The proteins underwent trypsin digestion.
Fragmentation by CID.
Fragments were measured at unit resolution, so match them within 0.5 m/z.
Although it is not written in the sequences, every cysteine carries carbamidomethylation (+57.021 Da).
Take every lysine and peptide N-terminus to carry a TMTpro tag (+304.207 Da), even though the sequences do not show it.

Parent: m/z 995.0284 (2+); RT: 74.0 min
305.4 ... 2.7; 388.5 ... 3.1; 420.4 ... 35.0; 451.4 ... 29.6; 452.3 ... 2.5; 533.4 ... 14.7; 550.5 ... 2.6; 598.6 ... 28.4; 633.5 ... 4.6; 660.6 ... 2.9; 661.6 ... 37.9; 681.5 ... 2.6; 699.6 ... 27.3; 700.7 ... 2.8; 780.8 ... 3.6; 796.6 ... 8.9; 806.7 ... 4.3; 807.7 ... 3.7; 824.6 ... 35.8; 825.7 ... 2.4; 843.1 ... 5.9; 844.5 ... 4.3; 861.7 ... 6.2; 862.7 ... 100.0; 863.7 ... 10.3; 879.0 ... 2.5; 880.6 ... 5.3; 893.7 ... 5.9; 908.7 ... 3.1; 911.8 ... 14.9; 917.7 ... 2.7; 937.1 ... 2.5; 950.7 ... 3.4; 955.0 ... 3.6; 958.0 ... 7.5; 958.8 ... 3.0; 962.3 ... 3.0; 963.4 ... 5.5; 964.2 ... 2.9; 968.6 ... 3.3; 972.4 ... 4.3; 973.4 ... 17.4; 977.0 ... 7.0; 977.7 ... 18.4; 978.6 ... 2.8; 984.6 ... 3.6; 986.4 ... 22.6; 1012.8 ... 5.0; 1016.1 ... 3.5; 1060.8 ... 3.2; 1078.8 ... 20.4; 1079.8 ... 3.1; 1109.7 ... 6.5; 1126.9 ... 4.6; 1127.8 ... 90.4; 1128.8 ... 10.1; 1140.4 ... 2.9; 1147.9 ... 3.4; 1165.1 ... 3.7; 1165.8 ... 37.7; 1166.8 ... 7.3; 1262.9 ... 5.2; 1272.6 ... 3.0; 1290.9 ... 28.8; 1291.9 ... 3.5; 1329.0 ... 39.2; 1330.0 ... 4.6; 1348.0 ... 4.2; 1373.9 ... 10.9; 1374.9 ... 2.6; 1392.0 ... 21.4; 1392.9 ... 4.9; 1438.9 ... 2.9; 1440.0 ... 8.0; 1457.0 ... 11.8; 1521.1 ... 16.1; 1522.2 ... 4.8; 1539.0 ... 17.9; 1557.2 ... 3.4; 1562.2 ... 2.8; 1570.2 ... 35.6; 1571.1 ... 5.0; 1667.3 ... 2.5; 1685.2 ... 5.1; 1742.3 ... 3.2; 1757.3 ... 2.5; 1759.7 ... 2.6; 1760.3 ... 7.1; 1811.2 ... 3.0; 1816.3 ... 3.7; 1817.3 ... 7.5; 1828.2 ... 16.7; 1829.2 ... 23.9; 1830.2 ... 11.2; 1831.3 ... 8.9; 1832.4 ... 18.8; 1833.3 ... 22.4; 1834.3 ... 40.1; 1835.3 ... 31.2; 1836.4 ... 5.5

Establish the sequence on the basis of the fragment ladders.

The neutral mass of the precursor (m/z 995.0284, 2+) is 1988.042 Da.

The y ladder begins at 19.018 (water plus a proton) and is read from the C-terminus:
y1 451.4: +432.4 = K(+304.21)
y2 598.6: +147.2 = F
y3 699.6: +101.0 = T
y4 862.7: +163.1 = Y
y5 977.7: +115.0 = D
y6 1078.8: +101.1 = T
y7 1165.8: +87.0 = S
y8 1329.0: +163.2 = Y
y9 1457.0: +128.0 = Q
y10 1570.2: +113.2 = L/I
From the last y ion to the intact peptide (MH+): 418.8 = D with the terminal +304.21

b ladder, read from the N-terminal end, beginning with a proton (1.007):
b1 420.4: +419.4 = D with the terminal +304.21
b2 533.4: +113.0 = L/I
b3 661.6: +128.2 = Q
b4 824.6: +163.0 = Y
b5 911.8: +87.2 = S
b6 1012.8: +101.0 = T
b7 1127.8: +115.0 = D
b8 1290.9: +163.1 = Y
b9 1392.0: +101.1 = T
b10 1539.0: +147.0 = F
The whole peptide (MH+ - H2O) lies 432.0 above the last b ion, matching K(+304.21)

The peptide DLQYSTDYTFK is the match, with a theoretical mass of 1988.039 Da. The steps do not tell L from I, so the letters chosen there are not shown by the ladders.

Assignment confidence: 99%
Assigned peaks:
| m/z | ion |
|---|---|
| 420.4 | b1 |
| 451.4 | y1 |
| 452.3 | y1 isotope |
| 533.4 | b2 |
| 598.6 | y2 |
| 633.5 | a3 |
| 661.6 | b3 |
| 699.6 | y3 |
| 700.7 | y3 isotope |
| 796.6 | a4 |
| 806.7 | b4-H2O |
| 824.6 | b4 |
| 825.7 | b4 isotope |
| 862.7 | y4 |
| 863.7 | y4 isotope |
| 893.7 | b5-H2O |
| 911.8 | b5 |
| 977.7 | y5 |
| 978.6 | y5 isotope |
| 986.4 | precursor-H2O 2+ |
| 1012.8 | b6 |
| 1060.8 | y6-H2O |
| 1078.8 | y6 |
| 1079.8 | y6 isotope |
| 1109.7 | b7-H2O |
| 1127.8 | b7 |
| 1128.8 | b7 isotope |
| 1147.9 | y7-H2O |
| 1165.8 | y7 |
| 1166.8 | y7 isotope |
| 1290.9 | b8 |
| 1291.9 | b8 isotope |
| 1329.0 | y8 |
| 1330.0 | y8 isotope |
| 1373.9 | b9-H2O |
| 1392.0 | b9 |
| 1392.9 | b9 isotope |
| 1438.9 | y9-H2O |
| 1440.0 | y9-NH3 |
| 1457.0 | y9 |
| 1539.0 | b10 |
| 1570.2 | y10 |
| 1571.1 | y10 isotope |